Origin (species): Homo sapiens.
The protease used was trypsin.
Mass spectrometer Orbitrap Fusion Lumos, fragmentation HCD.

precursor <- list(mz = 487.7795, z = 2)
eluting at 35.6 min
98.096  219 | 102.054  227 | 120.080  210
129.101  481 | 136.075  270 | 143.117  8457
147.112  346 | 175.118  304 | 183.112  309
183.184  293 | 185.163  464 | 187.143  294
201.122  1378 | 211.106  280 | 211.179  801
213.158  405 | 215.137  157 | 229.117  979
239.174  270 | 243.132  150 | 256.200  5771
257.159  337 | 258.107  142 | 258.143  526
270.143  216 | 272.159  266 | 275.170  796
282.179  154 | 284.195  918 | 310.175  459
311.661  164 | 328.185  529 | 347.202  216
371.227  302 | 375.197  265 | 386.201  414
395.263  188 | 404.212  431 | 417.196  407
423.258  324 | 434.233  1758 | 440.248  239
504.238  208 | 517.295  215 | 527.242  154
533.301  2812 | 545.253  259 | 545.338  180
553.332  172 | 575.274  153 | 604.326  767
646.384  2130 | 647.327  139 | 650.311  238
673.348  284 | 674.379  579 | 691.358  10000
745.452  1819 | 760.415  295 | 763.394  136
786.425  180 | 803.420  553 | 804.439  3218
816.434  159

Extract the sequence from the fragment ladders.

Precursor m/z 487.7795 at 2+ works out to 973.544 Da neutral mass.

With water plus a proton (19.018) as the starting point, the y ladder from the C-terminus reads:
y1 147.112: +128.094 = K
y2 275.170: +128.058 = Q
y3 404.212: +129.042 = E
y4 517.295: +113.083 = L/I
y5 604.326: +87.031 = S
y6 691.358: +87.032 = S
y7 804.439: +113.081 = L/I
MH+ exceeds the last y ion by 170.11, corresponding to L/I with the terminal +57.02

b series, N-terminal end first, starting from the mass of a proton (1.007):
b 284.195: +283.188 = an unresolved gap
b 371.227: +87.032 = S

The matched peptide is [+57.0215]-IISSIEQK, calculated mass 973.544 Da. The steps do not tell L from I, so the letters chosen there are not shown by the ladders.

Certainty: 0.85
Peak identities:
m/z 691.358: y6
m/z 143.117: a1
m/z 256.200: a2
m/z 804.439: y7
m/z 201.122: internal IS
m/z 284.195: b2
m/z 275.170: y2
m/z 604.326: y5
m/z 258.143: y2-NH3
m/z 129.101: y1-H2O
m/z 404.212: y3
m/z 386.201: y3-H2O
m/z 417.196: internal SSIE
m/z 147.112: y1
m/z 257.159: y2-H2O
m/z 183.112: internal IS-H2O
m/z 371.227: b3
m/z 673.348: y6-H2O
m/z 440.248: b4-H2O
m/z 102.054: imm. E
m/z 517.295: y4
m/z 786.425: y7-H2O
m/z 553.332: b5-H2O
m/z 215.137: internal IE-CO
m/z 243.132: internal IE
m/z 258.107: internal EQ